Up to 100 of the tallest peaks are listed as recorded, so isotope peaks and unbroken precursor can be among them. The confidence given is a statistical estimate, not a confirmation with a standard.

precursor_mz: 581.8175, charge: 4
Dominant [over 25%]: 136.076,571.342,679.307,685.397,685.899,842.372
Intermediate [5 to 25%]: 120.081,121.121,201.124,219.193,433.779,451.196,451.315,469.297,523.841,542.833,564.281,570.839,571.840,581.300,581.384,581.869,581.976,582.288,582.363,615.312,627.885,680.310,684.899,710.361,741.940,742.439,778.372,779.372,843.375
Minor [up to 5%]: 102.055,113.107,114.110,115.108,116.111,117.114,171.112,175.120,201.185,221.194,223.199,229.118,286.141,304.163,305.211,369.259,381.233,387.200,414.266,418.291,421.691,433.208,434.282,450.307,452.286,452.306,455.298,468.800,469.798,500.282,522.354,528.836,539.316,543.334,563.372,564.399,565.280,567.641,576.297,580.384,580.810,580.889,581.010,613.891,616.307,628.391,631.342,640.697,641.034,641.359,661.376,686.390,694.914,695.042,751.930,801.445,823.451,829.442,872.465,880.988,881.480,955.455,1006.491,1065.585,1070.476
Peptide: [+304.2054]-K[+304.2054]Q[+0.9840]AFGIDIYDLM[+15.9949]ER
Probability: 99%
Formula: C90[13C]14H166N24[15N]2O31S; Taxon: Phaeodactylum tricornutum; Residues whose order the peaks leave open: none
Interpreted peaks:
m/z 102.06: imm(E)
m/z 113.11: tag reporter
m/z 114.11: tag reporter
m/z 115.11: tag reporter
m/z 116.11: tag reporter
m/z 117.11: tag reporter
m/z 121.12: tag reporter
m/z 136.08: imm(Y)
m/z 171.11: internal GI
m/z 175.12: y1+
m/z 201.12: internal ID-CO
m/z 229.12: internal ID
m/z 286.14: internal GID
m/z 304.16: y2+
m/z 305.21: intact tag
m/z 369.26: b1++
m/z 387.20: y3-CH4SO+
m/z 421.69: y6++
m/z 433.21: internal FGID
m/z 433.78: b2++
m/z 434.28: b2++ 13C
m/z 451.20: y3+
m/z 469.30: b3++
m/z 469.80: b3++ 13C
m/z 500.28: y4-CH4SO+
m/z 542.83: b4++
m/z 543.33: b4++ 13C
m/z 564.28: y4+
m/z 565.28: y4+ 13C
m/z 571.34: b5++
m/z 571.84: b5++ 13C
m/z 615.31: y5-CH4SO+
m/z 627.89: b6++
m/z 628.39: b6++ 13C
m/z 679.31: y5+
m/z 680.31: y5+ 13C
m/z 685.40: b7++
m/z 685.90: b7++ 13C
m/z 741.94: b8++
m/z 742.44: b8++ 13C
m/z 778.37: y6-CH4SO+
m/z 779.37: y6-CH4SO+ 13C
m/z 842.37: y6+
m/z 843.38: y6+ 13C
m/z 872.47: b10-NH3++
m/z 880.99: b10++
m/z 955.46: y7+
m/z 1070.48: y8+

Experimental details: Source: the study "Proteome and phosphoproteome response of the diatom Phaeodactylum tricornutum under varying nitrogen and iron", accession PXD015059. The sample is from Phaeodactylum tricornutum. Sample details: material: cells. Proteins were subjected to digestion with trypsin. Instrument for these spectra: LTQ Orbitrap Velos.